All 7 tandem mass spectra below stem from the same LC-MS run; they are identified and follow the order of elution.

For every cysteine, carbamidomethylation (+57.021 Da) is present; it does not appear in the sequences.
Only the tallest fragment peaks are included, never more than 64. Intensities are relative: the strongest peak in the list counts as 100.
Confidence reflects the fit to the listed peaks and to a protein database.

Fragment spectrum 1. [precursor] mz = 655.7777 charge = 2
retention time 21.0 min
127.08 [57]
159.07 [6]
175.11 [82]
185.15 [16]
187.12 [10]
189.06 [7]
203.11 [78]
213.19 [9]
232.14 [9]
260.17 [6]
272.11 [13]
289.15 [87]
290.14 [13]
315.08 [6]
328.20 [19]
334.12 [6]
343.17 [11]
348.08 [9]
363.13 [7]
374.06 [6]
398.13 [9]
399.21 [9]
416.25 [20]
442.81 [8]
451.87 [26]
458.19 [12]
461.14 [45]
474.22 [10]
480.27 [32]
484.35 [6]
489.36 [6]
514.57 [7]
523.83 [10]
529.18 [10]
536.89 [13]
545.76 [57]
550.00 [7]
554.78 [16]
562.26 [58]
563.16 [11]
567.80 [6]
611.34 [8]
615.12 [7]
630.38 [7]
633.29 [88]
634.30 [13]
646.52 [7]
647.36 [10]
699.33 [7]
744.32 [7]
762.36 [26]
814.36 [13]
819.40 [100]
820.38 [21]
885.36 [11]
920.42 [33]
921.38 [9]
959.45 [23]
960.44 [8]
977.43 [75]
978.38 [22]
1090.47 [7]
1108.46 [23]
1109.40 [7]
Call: AMMGTGEATGDNR
Est. probability: 0.99
Alternative assignments: none
Modified residues: none
Calculated monoisotopic mass: 1309.5391 Da
Error: +1.3 ppm
Share of listed intensity explained: 68%
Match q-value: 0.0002
Assignments:
127.08 [57] ?
159.07 [6] ?
175.11 [82] y(1) or a(2)
185.15 [16] b(2)-H2O
187.12 [10] ?
189.06 [7] ?
203.11 [78] b(2)
213.19 [9] ?
232.14 [9] ?
260.17 [6] ?
272.11 [13] y(2)-NH3
289.15 [87] y(2)
290.14 [13] ?
315.08 [6] ?
328.20 [19] ?
334.12 [6] b(3)
343.17 [11] ?
348.08 [9] ?
363.13 [7] a(4)
374.06 [6] ?
398.13 [9] ?
399.21 [9] ?
416.25 [20] ?
442.81 [8] ?
451.87 [26] y(9)-H2O(2+)
458.19 [12] ?
461.14 [45] y(4)
474.22 [10] b(5)-H2O
480.27 [32] ?
484.35 [6] ?
489.36 [6] y(10)(2+)
514.57 [7] ?
523.83 [10] ?
529.18 [10] ?
536.89 [13] ?
545.76 [57] ?
550.00 [7] ?
554.78 [16] y(11)(2+)
562.26 [58] y(5)
563.16 [11] y(5) isotope
567.80 [6] ?
611.34 [8] y(12)-H2O(2+)
615.12 [7] ?
630.38 [7] ?
633.29 [88] y(6)
634.30 [13] y(6) isotope
646.52 [7] ?
647.36 [10] ?
699.33 [7] ?
744.32 [7] y(7)-H2O
762.36 [26] y(7)
814.36 [13] ?
819.40 [100] y(8)
820.38 [21] y(8) isotope
885.36 [11] ?
920.42 [33] y(9)
921.38 [9] y(9) isotope
959.45 [23] y(10)-H2O
960.44 [8] ?
977.43 [75] y(10)
978.38 [22] y(10) isotope
1090.47 [7] y(11)-H2O
1108.46 [23] y(11)
1109.40 [7] y(11) isotope

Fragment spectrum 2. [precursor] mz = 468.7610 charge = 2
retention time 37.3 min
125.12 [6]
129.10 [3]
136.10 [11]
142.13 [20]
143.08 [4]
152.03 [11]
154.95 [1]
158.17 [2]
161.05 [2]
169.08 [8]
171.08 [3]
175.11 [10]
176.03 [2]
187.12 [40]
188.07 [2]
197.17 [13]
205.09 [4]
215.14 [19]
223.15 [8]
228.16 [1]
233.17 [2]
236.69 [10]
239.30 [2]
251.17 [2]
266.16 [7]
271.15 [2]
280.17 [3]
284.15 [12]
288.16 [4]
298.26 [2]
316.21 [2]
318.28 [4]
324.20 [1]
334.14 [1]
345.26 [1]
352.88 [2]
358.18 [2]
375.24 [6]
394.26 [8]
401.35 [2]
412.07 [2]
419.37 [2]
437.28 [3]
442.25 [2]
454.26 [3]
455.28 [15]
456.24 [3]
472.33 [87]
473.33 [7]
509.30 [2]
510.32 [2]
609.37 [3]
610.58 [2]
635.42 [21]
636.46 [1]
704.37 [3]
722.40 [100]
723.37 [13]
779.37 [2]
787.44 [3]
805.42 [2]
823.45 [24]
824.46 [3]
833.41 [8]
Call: LTSYPSIR
Est. probability: 0.99
Alternative assignments: none
Modified residues: none
Calculated monoisotopic mass: 935.5076 Da
Error: -0.2 ppm
Share of listed intensity explained: 75%
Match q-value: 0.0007
Assignments:
125.12 [6] ?
129.10 [3] ?
136.10 [11] imm(Y)
142.13 [20] ?
143.08 [4] ?
152.03 [11] ?
154.95 [1] ?
158.17 [2] ?
161.05 [2] ?
169.08 [8] ?
171.08 [3] ?
175.11 [10] y(1)
176.03 [2] ?
187.12 [40] a(2)
188.07 [2] ?
197.17 [13] b(2)-H2O
205.09 [4] ?
215.14 [19] b(2)
223.15 [8] ?
228.16 [1] ?
233.17 [2] ?
236.69 [10] y(4)(2+)
239.30 [2] ?
251.17 [2] ?
266.16 [7] ?
271.15 [2] y(2)-NH3
280.17 [3] ?
284.15 [12] b(3)-H2O
288.16 [4] y(2)
298.26 [2] ?
316.21 [2] ?
318.28 [4] y(5)(2+)
324.20 [1] ?
334.14 [1] ?
345.26 [1] ?
352.88 [2] ?
358.18 [2] ?
375.24 [6] y(3)
394.26 [8] ?
401.35 [2] ?
412.07 [2] ?
419.37 [2] ?
437.28 [3] a(4)
442.25 [2] ?
454.26 [3] y(4)-H2O
455.28 [15] y(4)-NH3
456.24 [3] y(4)-NH3 isotope
472.33 [87] y(4)
473.33 [7] y(4) isotope
509.30 [2] ?
510.32 [2] ?
609.37 [3] ?
610.58 [2] ?
635.42 [21] y(5)
636.46 [1] y(5) isotope
704.37 [3] y(6)-H2O
722.40 [100] y(6)
723.37 [13] y(6) isotope
779.37 [2] ?
787.44 [3] ?
805.42 [2] y(7)-H2O
823.45 [24] y(7)
824.46 [3] y(7) isotope
833.41 [8] ?

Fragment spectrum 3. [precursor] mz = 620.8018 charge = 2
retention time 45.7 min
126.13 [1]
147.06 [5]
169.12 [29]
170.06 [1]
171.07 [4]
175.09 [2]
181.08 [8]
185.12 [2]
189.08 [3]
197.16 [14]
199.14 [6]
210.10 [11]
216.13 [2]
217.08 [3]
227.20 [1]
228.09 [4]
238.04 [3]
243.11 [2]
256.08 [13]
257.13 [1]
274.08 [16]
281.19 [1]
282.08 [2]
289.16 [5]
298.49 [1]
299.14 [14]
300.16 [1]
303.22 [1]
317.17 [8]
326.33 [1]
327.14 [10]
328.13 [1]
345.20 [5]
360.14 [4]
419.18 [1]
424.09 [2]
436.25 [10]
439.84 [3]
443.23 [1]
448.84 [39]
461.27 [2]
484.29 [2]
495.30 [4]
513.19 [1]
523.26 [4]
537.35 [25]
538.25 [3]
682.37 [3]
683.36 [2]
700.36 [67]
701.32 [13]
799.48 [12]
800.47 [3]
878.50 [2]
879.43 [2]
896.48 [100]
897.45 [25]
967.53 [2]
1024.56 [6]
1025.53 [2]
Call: ESGAPVYTFGGR
Est. probability: 0.99
Alternative assignments: none
Modified residues: none
Calculated monoisotopic mass: 1239.5884 Da
Error: +0.5 ppm
Share of listed intensity explained: 75%
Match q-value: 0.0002
Assignments:
126.13 [1] ?
147.06 [5] ?
169.12 [29] ?
170.06 [1] ?
171.07 [4] ?
175.09 [2] y(1)
181.08 [8] ?
185.12 [2] ?
189.08 [3] a(2)
197.16 [14] ?
199.14 [6] b(2)-H2O
210.10 [11] ?
216.13 [2] ?
217.08 [3] b(2)
227.20 [1] ?
228.09 [4] ?
238.04 [3] ?
243.11 [2] ?
256.08 [13] b(3)-H2O
257.13 [1] ?
274.08 [16] b(3)
281.19 [1] ?
282.08 [2] ?
289.16 [5] y(3)
298.49 [1] ?
299.14 [14] ?
300.16 [1] ?
303.22 [1] ?
317.17 [8] a(4)
326.33 [1] ?
327.14 [10] b(4)-H2O
328.13 [1] ?
345.20 [5] b(4)
360.14 [4] ?
419.18 [1] ?
424.09 [2] b(5)-H2O
436.25 [10] y(4)
439.84 [3] ?
443.23 [1] ?
448.84 [39] y(8)(2+)
461.27 [2] ?
484.29 [2] ?
495.30 [4] ?
513.19 [1] ?
523.26 [4] b(6)-H2O
537.35 [25] y(5)
538.25 [3] y(5) isotope
682.37 [3] y(6)-H2O
683.36 [2] ?
700.36 [67] y(6)
701.32 [13] y(6) isotope
799.48 [12] y(7)
800.47 [3] y(7) isotope
878.50 [2] y(8)-H2O
879.43 [2] y(8)-NH3
896.48 [100] y(8)
897.45 [25] y(8) isotope
967.53 [2] y(9)
1024.56 [6] y(10)
1025.53 [2] y(10) isotope

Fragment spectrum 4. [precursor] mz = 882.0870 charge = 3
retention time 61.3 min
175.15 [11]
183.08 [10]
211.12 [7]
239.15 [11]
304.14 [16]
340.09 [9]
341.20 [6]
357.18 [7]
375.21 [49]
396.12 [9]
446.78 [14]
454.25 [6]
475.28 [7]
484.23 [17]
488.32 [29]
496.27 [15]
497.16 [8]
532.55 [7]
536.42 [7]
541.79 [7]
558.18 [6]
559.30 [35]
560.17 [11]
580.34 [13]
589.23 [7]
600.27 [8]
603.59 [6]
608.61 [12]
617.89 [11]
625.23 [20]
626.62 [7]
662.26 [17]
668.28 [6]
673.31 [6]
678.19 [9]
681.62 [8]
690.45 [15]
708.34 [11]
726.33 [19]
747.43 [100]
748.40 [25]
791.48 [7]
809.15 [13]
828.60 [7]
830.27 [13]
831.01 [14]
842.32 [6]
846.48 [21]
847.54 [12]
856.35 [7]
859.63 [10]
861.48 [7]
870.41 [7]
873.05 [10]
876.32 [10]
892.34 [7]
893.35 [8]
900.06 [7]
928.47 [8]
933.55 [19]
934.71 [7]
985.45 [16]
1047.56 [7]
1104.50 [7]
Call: HTTGVETTTGPLGAGCGNSVGMAIAER
Est. probability: 0.99
Alternative assignments: none
Modified residues: only the fixed ones
Calculated monoisotopic mass: 2643.2381 Da
Error: +0.4 ppm
Share of listed intensity explained: 66%
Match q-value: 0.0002
Assignments:
175.15 [11] y(1)
183.08 [10] ?
211.12 [7] a(2)
239.15 [11] b(2)
304.14 [16] y(2)
340.09 [9] b(3)
341.20 [6] ?
357.18 [7] y(3)-H2O
375.21 [49] y(3)
396.12 [9] ?
446.78 [14] ?
454.25 [6] ?
475.28 [7] ?
484.23 [17] ?
488.32 [29] y(4)
496.27 [15] b(5)
497.16 [8] ?
532.55 [7] ?
536.42 [7] ?
541.79 [7] b(11)(2+)
558.18 [6] ?
559.30 [35] y(5)
560.17 [11] y(5) isotope
580.34 [13] ?
589.23 [7] ?
600.27 [8] ?
603.59 [6] ?
608.61 [12] ?
617.89 [11] b(13)-H2O(2+)
625.23 [20] b(6)
626.62 [7] ?
662.26 [17] b(14)(2+)
668.28 [6] ?
673.31 [6] y(6)-NH3
678.19 [9] ?
681.62 [8] ?
690.45 [15] y(6)
708.34 [11] b(7)-H2O
726.33 [19] b(7)
747.43 [100] y(7)
748.40 [25] y(7) isotope
791.48 [7] ?
809.15 [13] ?
828.60 [7] ?
830.27 [13] ?
831.01 [14] ?
842.32 [6] ?
846.48 [21] y(8)
847.54 [12] y(8) isotope
856.35 [7] b(18)(2+)
859.63 [10] ?
861.48 [7] ?
870.41 [7] ?
873.05 [10] ?
876.32 [10] parent-H2O(3+)
892.34 [7] ?
893.35 [8] ?
900.06 [7] b(19)(2+)
928.47 [8] b(9)
933.55 [19] y(9)
934.71 [7] y(9) isotope
985.45 [16] b(10)
1047.56 [7] y(10)
1104.50 [7] y(11)

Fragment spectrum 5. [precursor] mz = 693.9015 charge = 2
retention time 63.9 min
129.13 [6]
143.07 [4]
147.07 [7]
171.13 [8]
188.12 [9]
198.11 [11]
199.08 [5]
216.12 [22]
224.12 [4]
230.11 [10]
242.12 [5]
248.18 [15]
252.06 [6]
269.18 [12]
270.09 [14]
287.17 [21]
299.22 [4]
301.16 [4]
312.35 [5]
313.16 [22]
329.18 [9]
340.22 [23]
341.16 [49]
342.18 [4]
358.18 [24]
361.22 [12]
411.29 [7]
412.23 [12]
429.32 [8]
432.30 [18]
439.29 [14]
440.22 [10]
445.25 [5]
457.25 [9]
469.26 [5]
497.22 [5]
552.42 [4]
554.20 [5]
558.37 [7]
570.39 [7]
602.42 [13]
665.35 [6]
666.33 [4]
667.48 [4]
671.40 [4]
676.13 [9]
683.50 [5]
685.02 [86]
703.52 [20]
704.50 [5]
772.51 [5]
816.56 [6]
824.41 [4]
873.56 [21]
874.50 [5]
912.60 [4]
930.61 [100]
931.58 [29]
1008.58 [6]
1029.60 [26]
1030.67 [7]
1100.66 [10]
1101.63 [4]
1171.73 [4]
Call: QSAAVGGITGIALTK
Est. probability: 0.99
Alternative assignments: none
Modified residues: none
Calculated monoisotopic mass: 1385.7878 Da
Error: +0.4 ppm
Share of listed intensity explained: 79%
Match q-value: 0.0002
Assignments:
129.13 [6] y(1)-H2O
143.07 [4] ?
147.07 [7] y(1)
171.13 [8] ?
188.12 [9] a(2)
198.11 [11] b(2)-H2O
199.08 [5] ?
216.12 [22] b(2)
224.12 [4] ?
230.11 [10] y(2)-H2O
242.12 [5] ?
248.18 [15] y(2)
252.06 [6] ?
269.18 [12] b(3)-H2O
270.09 [14] b(3)-NH3
287.17 [21] b(3)
299.22 [4] ?
301.16 [4] ?
312.35 [5] ?
313.16 [22] ?
329.18 [9] ?
340.22 [23] b(4)-H2O
341.16 [49] b(4)-NH3
342.18 [4] ?
358.18 [24] b(4)
361.22 [12] y(3)
411.29 [7] ?
412.23 [12] ?
429.32 [8] a(5)
432.30 [18] y(4)
439.29 [14] b(5)-H2O
440.22 [10] ?
445.25 [5] ?
457.25 [9] b(5)
469.26 [5] ?
497.22 [5] b(6)-NH3
552.42 [4] ?
554.20 [5] b(7)-NH3
558.37 [7] ?
570.39 [7] ?
602.42 [13] y(6)
665.35 [6] ?
666.33 [4] ?
667.48 [4] b(8)-NH3
671.40 [4] ?
676.13 [9] ?
683.50 [5] ?
685.02 [86] parent-H2O(2+)
703.52 [20] y(7)
704.50 [5] y(7) isotope
772.51 [5] ?
816.56 [6] y(8)
824.41 [4] b(10)-H2O
873.56 [21] y(9)
874.50 [5] y(9) isotope
912.60 [4] y(10)-H2O
930.61 [100] y(10)
931.58 [29] y(10) isotope
1008.58 [6] b(12)-H2O
1029.60 [26] y(11)
1030.67 [7] y(11) isotope
1100.66 [10] y(12)
1101.63 [4] y(12) isotope
1171.73 [4] y(13)

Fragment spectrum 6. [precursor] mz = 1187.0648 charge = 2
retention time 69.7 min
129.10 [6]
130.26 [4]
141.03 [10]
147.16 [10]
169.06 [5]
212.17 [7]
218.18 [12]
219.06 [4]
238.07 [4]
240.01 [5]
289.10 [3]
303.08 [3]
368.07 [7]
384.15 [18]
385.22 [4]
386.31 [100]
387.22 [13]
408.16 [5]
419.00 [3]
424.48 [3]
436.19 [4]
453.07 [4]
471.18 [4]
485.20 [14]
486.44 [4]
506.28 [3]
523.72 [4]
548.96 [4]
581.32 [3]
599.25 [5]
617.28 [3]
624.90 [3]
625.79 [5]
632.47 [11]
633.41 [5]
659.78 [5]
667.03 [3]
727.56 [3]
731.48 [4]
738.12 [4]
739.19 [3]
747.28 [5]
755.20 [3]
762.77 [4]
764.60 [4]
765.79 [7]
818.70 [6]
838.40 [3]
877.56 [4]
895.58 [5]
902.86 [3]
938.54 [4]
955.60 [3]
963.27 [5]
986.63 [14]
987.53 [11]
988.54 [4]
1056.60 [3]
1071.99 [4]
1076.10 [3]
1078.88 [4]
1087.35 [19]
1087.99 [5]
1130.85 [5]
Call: LSPNGDSQGVDDSDPASVFVPAAK
Est. probability: 0.99
Alternative assignments: none
Modified residues: none
Calculated monoisotopic mass: 2372.1132 Da
Error: +0.8 ppm
Share of listed intensity explained: 54%
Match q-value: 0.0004
Assignments:
129.10 [6] y(1)-H2O
130.26 [4] ?
141.03 [10] ?
147.16 [10] y(1)
169.06 [5] ?
212.17 [7] ?
218.18 [12] y(2)
219.06 [4] ?
238.07 [4] ?
240.01 [5] ?
289.10 [3] y(3)
303.08 [3] ?
368.07 [7] ?
384.15 [18] a(4)
385.22 [4] ?
386.31 [100] y(4)
387.22 [13] y(4) isotope
408.16 [5] ?
419.00 [3] ?
424.48 [3] ?
436.19 [4] ?
453.07 [4] ?
471.18 [4] ?
485.20 [14] y(5)
486.44 [4] ?
506.28 [3] ?
523.72 [4] ?
548.96 [4] ?
581.32 [3] ?
599.25 [5] ?
617.28 [3] ?
624.90 [3] ?
625.79 [5] ?
632.47 [11] y(6)
633.41 [5] y(6) isotope
659.78 [5] ?
667.03 [3] ?
727.56 [3] ?
731.48 [4] y(7)
738.12 [4] ?
739.19 [3] ?
747.28 [5] ?
755.20 [3] ?
762.77 [4] ?
764.60 [4] ?
765.79 [7] ?
818.70 [6] ?
838.40 [3] b(9)-H2O
877.56 [4] ?
895.58 [5] y(18)(2+)
902.86 [3] ?
938.54 [4] b(10)-NH3
955.60 [3] b(10)
963.27 [5] ?
986.63 [14] y(10)
987.53 [11] ?
988.54 [4] ?
1056.60 [3] ?
1071.99 [4] ?
1076.10 [3] ?
1078.88 [4] ?
1087.35 [19] y(22)(2+)
1087.99 [5] ?
1130.85 [5] ?

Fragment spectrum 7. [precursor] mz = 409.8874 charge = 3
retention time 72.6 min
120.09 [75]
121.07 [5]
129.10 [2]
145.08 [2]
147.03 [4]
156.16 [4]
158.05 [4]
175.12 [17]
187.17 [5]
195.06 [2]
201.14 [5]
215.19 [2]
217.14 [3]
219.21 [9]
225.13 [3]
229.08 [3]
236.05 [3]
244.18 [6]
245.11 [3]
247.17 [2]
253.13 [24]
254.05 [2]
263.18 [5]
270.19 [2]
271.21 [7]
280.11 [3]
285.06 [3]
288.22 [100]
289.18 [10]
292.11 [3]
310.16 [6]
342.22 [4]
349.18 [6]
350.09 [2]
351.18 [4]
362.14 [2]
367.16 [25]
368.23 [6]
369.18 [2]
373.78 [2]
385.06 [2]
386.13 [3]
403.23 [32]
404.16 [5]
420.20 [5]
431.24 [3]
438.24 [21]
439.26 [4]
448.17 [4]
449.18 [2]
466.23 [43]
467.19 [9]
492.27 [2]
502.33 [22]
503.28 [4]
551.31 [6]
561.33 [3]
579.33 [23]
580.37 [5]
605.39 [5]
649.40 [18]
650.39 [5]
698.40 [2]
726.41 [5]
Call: DHGGVLFVDLR
Est. probability: 0.99
Alternative assignments: none
Modified residues: none
Calculated monoisotopic mass: 1226.6408 Da
Error: -0.3 ppm
Share of listed intensity explained: 76%
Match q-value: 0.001
Assignments:
120.09 [75] imm(F)
121.07 [5] ?
129.10 [2] ?
145.08 [2] ?
147.03 [4] ?
156.16 [4] ?
158.05 [4] ?
175.12 [17] y(1)
187.17 [5] ?
195.06 [2] ?
201.14 [5] ?
215.19 [2] ?
217.14 [3] ?
219.21 [9] ?
225.13 [3] ?
229.08 [3] ?
236.05 [3] ?
244.18 [6] ?
245.11 [3] ?
247.17 [2] ?
253.13 [24] b(2)
254.05 [2] ?
263.18 [5] ?
270.19 [2] y(2)-H2O
271.21 [7] y(2)-NH3
280.11 [3] ?
285.06 [3] ?
288.22 [100] y(2)
289.18 [10] ?
292.11 [3] b(3)-H2O
310.16 [6] b(3)
342.22 [4] ?
349.18 [6] b(4)-H2O
350.09 [2] ?
351.18 [4] ?
362.14 [2] ?
367.16 [25] b(4)
368.23 [6] b(4) isotope
369.18 [2] ?
373.78 [2] ?
385.06 [2] ?
386.13 [3] ?
403.23 [32] y(3)
404.16 [5] y(3) isotope
420.20 [5] ?
431.24 [3] y(7)(2+)
438.24 [21] a(5)
439.26 [4] ?
448.17 [4] ?
449.18 [2] ?
466.23 [43] b(5)
467.19 [9] b(5) isotope
492.27 [2] ?
502.33 [22] y(4)
503.28 [4] y(4) isotope
551.31 [6] ?
561.33 [3] ?
579.33 [23] b(6)
580.37 [5] b(6) isotope
605.39 [5] ?
649.40 [18] y(5)
650.39 [5] y(5) isotope
698.40 [2] ?
726.41 [5] b(7)

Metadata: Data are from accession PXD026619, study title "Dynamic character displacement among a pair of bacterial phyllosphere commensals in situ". The study's record names Rhizobium sp. Leaf68 and Sphingomonas sp. Leaf257. Enzymatic digestion was performed using trypsin. Tandem mass spectra were obtained on Orbitrap Fusion by means of HCD fragmentation. MS2 resolution: low (0.5 m/z tolerance).